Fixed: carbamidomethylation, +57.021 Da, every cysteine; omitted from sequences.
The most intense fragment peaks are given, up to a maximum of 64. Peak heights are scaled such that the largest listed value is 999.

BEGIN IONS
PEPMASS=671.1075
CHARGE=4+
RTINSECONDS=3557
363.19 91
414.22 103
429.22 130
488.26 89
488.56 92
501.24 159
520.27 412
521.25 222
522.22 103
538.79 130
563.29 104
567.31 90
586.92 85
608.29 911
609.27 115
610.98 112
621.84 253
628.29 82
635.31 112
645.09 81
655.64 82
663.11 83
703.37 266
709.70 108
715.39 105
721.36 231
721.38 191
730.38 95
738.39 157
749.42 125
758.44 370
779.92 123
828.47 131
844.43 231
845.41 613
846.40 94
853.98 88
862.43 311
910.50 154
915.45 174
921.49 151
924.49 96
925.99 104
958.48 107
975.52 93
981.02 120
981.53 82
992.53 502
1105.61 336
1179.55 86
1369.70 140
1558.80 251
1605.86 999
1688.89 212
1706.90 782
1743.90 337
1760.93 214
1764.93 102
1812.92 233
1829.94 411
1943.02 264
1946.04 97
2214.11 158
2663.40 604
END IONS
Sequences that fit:
* QVIKDYDITTVYHLASLLSGTSEK	high, 99%
Error: +1.8 ppm | Bonds covered: 13 of 23 | Precursor neutral mass: 2680.401 Da
Peak identities: 363.19 = y3, 521.25 = y5, 608.29 = y6, 721.38 = y7, 921.49 = y9, 992.53 = y10, 1105.61 = y11, 621.84 = y12++, 703.37 = y13++, 1605.86 = y15, 1706.90 = y16, 910.50 = y17++, 862.43 = b7, 975.52 = b8, 488.26 = b8++, 538.79 = b9++, 1760.93 = b15, 924.49 = b16++, 981.02 = b17++, 1688.89 = y16-H2O, 567.31 = b5-NH3, 730.38 = b6-NH3, 844.43 = b7-H2O, 845.41 = b7-NH3, 958.48 = b8-NH3, 1558.80 = b13-H2O, 1743.90 = b15-NH3, 1829.94 = b16-H2O, 1943.02 = b17-H2O, 522.22 = internal KDYD

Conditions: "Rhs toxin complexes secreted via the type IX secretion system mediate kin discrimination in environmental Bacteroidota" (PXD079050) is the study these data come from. Derived from Chryseobacterium nematophagum. Sample conditions: material: culture supernatant (secreted proteins); time: overnight culture; extract: TCA precipitation. Digestion enzyme: trypsin. Acquisition instrument: timsTOF HT.